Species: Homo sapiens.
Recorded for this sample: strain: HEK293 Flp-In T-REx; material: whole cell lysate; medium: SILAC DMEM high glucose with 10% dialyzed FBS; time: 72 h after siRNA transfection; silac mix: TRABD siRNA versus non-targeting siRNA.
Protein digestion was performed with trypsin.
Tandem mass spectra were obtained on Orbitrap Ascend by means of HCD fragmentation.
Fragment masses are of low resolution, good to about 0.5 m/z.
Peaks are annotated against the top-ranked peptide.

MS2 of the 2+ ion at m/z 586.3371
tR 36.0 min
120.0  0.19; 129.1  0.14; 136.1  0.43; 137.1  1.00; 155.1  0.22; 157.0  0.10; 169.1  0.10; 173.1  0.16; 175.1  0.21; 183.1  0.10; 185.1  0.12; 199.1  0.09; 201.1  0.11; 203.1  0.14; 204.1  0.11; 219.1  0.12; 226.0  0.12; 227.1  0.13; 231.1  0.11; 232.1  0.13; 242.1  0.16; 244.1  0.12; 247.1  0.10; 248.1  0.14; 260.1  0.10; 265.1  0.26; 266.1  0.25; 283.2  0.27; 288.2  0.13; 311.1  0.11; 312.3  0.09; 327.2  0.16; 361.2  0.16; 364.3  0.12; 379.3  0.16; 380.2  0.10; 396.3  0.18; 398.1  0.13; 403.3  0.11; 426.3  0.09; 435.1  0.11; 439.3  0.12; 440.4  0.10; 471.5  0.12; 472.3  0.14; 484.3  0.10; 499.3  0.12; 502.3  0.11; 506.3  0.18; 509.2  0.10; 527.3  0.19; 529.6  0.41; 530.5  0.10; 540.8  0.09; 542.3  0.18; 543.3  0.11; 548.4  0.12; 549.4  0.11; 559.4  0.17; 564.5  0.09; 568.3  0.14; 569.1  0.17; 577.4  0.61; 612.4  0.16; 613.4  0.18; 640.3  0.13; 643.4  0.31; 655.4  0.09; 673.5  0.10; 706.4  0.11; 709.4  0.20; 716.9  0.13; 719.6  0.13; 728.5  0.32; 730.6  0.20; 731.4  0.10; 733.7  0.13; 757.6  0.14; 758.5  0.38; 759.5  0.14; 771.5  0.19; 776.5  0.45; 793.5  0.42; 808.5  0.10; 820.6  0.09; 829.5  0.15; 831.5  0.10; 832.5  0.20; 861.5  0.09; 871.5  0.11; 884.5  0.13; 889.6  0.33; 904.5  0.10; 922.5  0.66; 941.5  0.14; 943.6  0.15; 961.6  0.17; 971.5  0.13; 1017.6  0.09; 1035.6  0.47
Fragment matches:
- 137.1: y1-H2O+
- 922.5: y7+
- 577.4: precursor-H2O++
- 1035.6: y8+
- 776.5: b6+
- 136.1: imm Y
- 793.5: y6+
- 758.5: b6-H2O+
- 889.6: b7+
- 283.2: y2+
- 120.0: imm F
- 613.4: b5+
- 396.3: y3+
- 559.4: y4+
- 361.2: b3-H2O+
- 379.3: b3+
- 759.5: b6-H2O+ isotope
- 706.4: y5+
- 871.5: b7-H2O+
- 904.5: y7-H2O+
- 1017.6: b8+
Peptide: K[+8.0142]LESFYIQK[+8.0142]
How sure: 99%
Other contenders: nothing close
Formula: C43[13C]12H86N8[15N]4O15; Backbone bonds with an ion: 8 of 8; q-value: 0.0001; Protein match: Beta-hexosaminidase subunit beta (HEXB, P07686); Measured neutral mass: 1170.660 Da